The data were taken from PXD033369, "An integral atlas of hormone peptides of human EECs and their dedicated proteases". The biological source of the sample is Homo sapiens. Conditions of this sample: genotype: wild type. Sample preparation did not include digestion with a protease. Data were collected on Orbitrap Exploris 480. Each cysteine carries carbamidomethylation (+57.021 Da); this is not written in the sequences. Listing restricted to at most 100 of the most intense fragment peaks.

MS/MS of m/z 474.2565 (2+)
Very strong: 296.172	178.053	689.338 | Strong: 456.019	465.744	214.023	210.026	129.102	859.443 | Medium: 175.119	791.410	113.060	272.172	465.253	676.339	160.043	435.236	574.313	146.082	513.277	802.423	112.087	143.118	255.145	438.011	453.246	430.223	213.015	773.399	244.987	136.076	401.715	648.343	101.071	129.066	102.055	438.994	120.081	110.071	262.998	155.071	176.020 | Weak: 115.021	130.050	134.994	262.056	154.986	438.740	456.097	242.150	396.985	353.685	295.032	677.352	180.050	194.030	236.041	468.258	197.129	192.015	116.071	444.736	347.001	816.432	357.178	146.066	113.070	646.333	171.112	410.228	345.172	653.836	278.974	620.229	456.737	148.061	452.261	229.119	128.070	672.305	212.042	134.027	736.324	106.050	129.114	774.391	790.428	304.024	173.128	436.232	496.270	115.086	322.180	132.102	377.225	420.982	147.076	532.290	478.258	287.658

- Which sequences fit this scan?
  AGIDRYPR, secure

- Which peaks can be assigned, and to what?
  175.119 (y1 +R) | 272.172 (y2 +P) | 435.236 (y3 +Y) | 296.172 (y4(2+) +R) | 353.685 (y5(2+) +D) | 410.228 (y6(2+) +I) | 438.740 (y7(2+) +G) | 129.066 (b2 +AG) | 242.150 (b3 +I) | 357.178 (b4 +D) | 513.277 (b5 +R) | 676.339 (b6 +Y) | 773.399 (b7 +P) | 255.145 (y2-17) | 574.313 (y4-17) | 287.658 (y4-17(2+)) | 689.338 (y5-17) | 345.172 (y5-17(2+)) | 802.423 (y6-17) | 401.715 (y6-17(2+)) | 859.443 (y7-17) | 430.223 (y7-17(2+)) | 101.071 (a2) | 648.343 (a6) | 465.253 (precursor-18(2+)) | 465.744 (precursor-17(2+)) | 143.118 (internal GI-28) | 171.112 (internal GI) | 229.119 (internal ID) | 112.087 (immonium R-17) | 129.114 (immonium R) | 136.076 (immonium Y)

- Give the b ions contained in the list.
  b2, b3, b4, b5, b6 and b7.

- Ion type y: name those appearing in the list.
  y1, y2, y3, y4, y5, y6 and y7.

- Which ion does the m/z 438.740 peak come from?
  m/z 438.740 is due to y7(2+), that is, the last 7 residues (GIDRYPR), charge 2+.

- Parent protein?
  Large ribosomal subunit protein eL27 (RPL27, P61353), residues 44 to 51.